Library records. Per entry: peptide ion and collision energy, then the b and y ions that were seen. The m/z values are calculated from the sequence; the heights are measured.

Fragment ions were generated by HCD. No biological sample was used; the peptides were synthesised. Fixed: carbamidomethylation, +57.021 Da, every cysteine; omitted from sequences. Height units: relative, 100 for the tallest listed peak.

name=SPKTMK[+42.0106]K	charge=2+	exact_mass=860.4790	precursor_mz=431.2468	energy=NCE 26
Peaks
147.1128; 44 (y1)
185.0921; 22 (b2)
313.1870; 10 (b3)
317.2183; 23 (y2)
339.2044; 66 (y5^2)
358.1940; 17 (b6^2)
387.7307; 100 (y6^2)
414.2347; 3 (b4)
448.2588; 14 (y3)
549.3065; 59 (y4)
677.4014; 51 (y5)
715.3807; 29 (b6)

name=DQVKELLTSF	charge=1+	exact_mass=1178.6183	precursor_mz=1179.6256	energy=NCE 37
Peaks
244.0928; 100 (b2)
253.1183; 2 (y2)
343.1612; 20 (b3)
471.2562; 4 (b4)
600.2988; 32 (b5)
713.3828; 9 (b6)
837.4716; 1 (y7)

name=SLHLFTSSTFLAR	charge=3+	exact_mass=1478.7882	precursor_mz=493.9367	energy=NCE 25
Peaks
175.1190; 8 (y1)
201.1234; 5 (b2)
246.1561; 23 (y2)
253.6579; 18 (y4^2)
304.1818; 9 (y5^2)
338.1823; 11 (b3)
350.1949; 4 (b6^2)
359.2401; 70 (y3)
393.7109; 4 (b7^2)
451.2664; 14 (b4)
506.3085; 100 (y4)
598.3348; 16 (b5)
607.3562; 46 (y5)
640.3433; 2 (y11^2)
694.3882; 25 (y6)
699.3824; 19 (b6)
781.4203; 11 (y7)
786.4145; 10 (b7)
873.4465; 4 (b8)
974.4942; 2 (b9)
1121.5626; 1 (b10)

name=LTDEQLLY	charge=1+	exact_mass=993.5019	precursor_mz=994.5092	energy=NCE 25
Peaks
215.1390; 3 (b2)
295.1652; 2 (y2)
330.1660; 6 (b3)
459.2086; 14 (b4)
536.3079; 5 (y4)
587.2672; 66 (b5)
700.3512; 100 (b6)
813.4352; 41 (b7)

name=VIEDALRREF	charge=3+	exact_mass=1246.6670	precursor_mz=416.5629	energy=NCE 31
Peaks
166.0863; 2 (y1)
213.1598; 5 (b2)
396.2298; 35 (y6^2)
451.2299; 2 (y3)
453.7432; 14 (y7^2)
518.2645; 100 (y8^2)
574.8066; 86 (y9^2)

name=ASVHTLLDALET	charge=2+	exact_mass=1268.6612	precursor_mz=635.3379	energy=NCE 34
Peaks
120.0655; 45 (y1)
159.0764; 3 (b2)
249.1081; 10 (y2)
395.2037; 19 (b4)
419.2269; 15 (b8^2)
454.7455; 7 (b9^2)
496.2514; 31 (b5)
609.3355; 29 (b6)
722.4196; 22 (b7)
837.4465; 65 (b8)
908.4836; 100 (b9)
1021.5677; 14 (b10)

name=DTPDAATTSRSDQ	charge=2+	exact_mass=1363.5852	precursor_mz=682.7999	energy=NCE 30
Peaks
147.0764; 6 (y1)
217.0819; 8 (b2)
262.1034; 2 (y2)
349.1354; 1 (y3)
429.1616; 2 (b4)
500.1987; 6 (b5)
505.2365; 3 (y4)
571.2358; 4 (b6)
574.7626; 100 (y11^2)
592.2686; 12 (y5)
625.2864; 2 (y12^2)
693.3162; 19 (y6)
794.3639; 37 (y7)
865.4010; 26 (y8)
936.4381; 17 (y9)
1016.4644; 1 (b10)
1051.4651; 12 (y10)
1148.5178; 13 (y11)
1218.5233; 2 (b12)

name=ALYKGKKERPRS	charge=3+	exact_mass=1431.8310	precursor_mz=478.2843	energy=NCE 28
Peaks
185.1284; 10 (b2)
479.2831; 50 (y8^2)
543.3306; 50 (y9^2)
624.8622; 100 (y10^2)